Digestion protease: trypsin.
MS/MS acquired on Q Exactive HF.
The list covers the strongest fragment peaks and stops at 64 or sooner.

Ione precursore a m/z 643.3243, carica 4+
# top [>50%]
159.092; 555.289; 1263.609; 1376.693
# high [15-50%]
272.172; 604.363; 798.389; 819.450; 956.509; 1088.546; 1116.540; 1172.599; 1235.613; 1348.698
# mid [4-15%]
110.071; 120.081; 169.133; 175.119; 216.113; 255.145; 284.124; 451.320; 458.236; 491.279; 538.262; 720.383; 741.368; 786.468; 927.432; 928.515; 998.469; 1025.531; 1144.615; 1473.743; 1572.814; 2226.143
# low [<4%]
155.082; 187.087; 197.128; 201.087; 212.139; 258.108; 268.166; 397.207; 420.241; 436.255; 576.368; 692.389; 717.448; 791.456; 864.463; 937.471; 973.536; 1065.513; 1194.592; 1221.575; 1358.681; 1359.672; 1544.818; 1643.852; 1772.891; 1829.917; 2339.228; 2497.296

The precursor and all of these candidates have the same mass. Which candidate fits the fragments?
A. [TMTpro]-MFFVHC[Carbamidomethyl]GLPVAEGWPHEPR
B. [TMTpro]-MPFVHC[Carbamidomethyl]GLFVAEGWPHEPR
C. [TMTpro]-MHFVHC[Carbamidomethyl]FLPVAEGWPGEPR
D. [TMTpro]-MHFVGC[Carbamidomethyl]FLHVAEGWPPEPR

C = [TMTpro]-MHFVHC[Carbamidomethyl]FLPVAEGWPGEPR.

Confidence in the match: very strong, 99%
Peaks accounted for: 555.289 y5 | 1376.693 b8 | 1263.609 b7 | 159.092 immonium W | 1116.540 b6 | 272.172 y2 | 1235.613 a7 | 1348.698 a8 | 819.450 b4 | 956.509 b5 | 1088.546 a6 | 798.389 y7 | 458.236 y4 | 1572.814 b10 | 720.383 b3 | 110.071 immonium H | 1473.743 b9 | 255.145 y2-NH3 | 928.515 a5 | 998.469 y9 | 169.133 int. PV-CO | 120.081 immonium F | 927.432 y8 | 741.368 y6 | 284.124 int. PGE | 538.262 y5-NH3 | 175.119 y1 | 1544.818 a10 | 197.128 int. PV | 258.108 int. AEG | 1643.852 b11 | 1829.917 b13 | 155.082 int. PG | 268.166 int. PVA | 201.087 int. AE | 692.389 a3 | 436.255 b1 | 791.456 a4 | 1772.891 b12 | 1358.681 b8-H2O | 397.207 int. PVAE | 1194.592 y11